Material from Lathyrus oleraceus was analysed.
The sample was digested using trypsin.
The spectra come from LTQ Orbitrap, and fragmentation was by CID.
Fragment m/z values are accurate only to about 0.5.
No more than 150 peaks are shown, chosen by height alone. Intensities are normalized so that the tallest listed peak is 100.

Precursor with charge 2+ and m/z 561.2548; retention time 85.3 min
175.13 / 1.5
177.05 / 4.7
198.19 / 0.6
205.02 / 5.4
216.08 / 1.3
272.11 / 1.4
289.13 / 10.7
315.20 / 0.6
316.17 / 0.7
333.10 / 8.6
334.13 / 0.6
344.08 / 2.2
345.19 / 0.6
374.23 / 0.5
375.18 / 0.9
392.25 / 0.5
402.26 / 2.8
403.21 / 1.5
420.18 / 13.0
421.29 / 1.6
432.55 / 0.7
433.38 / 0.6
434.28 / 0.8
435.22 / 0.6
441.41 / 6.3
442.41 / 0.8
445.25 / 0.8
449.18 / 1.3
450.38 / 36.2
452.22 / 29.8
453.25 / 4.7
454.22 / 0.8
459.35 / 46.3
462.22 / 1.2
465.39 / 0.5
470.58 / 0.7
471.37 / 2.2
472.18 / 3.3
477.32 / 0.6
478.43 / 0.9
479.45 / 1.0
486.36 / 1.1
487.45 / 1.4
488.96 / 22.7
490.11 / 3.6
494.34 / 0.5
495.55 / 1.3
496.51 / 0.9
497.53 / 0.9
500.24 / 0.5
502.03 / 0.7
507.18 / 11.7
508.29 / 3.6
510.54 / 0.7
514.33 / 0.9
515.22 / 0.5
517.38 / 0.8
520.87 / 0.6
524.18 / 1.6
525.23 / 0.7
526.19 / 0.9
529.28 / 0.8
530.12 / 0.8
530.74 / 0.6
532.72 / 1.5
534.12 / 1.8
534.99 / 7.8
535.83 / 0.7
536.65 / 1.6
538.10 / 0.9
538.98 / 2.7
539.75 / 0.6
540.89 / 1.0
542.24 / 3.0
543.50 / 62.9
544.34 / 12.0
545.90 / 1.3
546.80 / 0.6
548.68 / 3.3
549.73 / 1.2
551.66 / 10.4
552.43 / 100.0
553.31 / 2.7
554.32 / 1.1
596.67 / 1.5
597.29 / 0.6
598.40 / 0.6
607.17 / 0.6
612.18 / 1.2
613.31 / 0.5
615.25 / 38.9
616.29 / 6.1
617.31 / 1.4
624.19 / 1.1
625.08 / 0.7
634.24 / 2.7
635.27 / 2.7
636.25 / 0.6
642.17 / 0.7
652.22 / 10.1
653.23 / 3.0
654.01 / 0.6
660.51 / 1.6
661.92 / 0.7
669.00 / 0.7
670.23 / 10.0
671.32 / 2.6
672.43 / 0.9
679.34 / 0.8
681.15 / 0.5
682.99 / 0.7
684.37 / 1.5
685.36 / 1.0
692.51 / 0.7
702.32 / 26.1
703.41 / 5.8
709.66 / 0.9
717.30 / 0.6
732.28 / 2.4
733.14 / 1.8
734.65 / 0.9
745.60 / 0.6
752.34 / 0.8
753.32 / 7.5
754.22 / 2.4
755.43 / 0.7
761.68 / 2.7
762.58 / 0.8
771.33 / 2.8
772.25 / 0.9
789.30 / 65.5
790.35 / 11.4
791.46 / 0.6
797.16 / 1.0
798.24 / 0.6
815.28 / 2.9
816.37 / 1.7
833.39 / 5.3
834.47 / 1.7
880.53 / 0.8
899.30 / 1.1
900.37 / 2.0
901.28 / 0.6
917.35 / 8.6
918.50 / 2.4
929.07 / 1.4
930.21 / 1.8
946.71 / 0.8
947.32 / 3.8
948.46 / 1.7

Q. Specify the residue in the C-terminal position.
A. R, arginine.

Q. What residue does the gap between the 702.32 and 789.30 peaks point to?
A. The gap comes to 86.98. The residue that fits is serine (S), residue mass 87.03.

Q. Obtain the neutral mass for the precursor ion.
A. Take the m/z, subtract 1.00728, multiply what remains by 2, and you get 1120.495 Da.

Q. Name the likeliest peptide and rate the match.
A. {"GFQSSYYNR": 0.99}

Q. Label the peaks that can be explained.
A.
177.05 → a2
205.02 → b2
289.13 → y2
333.10 → b3
402.26 → b4-H2O
420.18 → b4
421.29 → b4+i
450.38 → y7-H2O(2+)
452.22 → y3
453.25 → y3+i
459.35 → y7(2+)
507.18 → b5
508.29 → b5+i
552.43 → p-H2O(2+)
615.25 → y4
616.29 → y4+i
652.22 → b6-H2O
670.23 → b6
671.32 → b6+i
702.32 → y5
703.41 → y5+i
771.33 → y6-H2O
772.25 → y6-H2O+i
789.30 → y6
790.35 → y6+i
815.28 → b7-H2O
816.37 → b7-H2O+i
833.39 → b7
834.47 → b7+i
917.35 → y7
918.50 → y7+i
947.32 → b8
948.46 → b8+i

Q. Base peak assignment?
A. The ion observed at m/z 552.43 is p-H2O(2+). It represents the whole peptide after loss of water.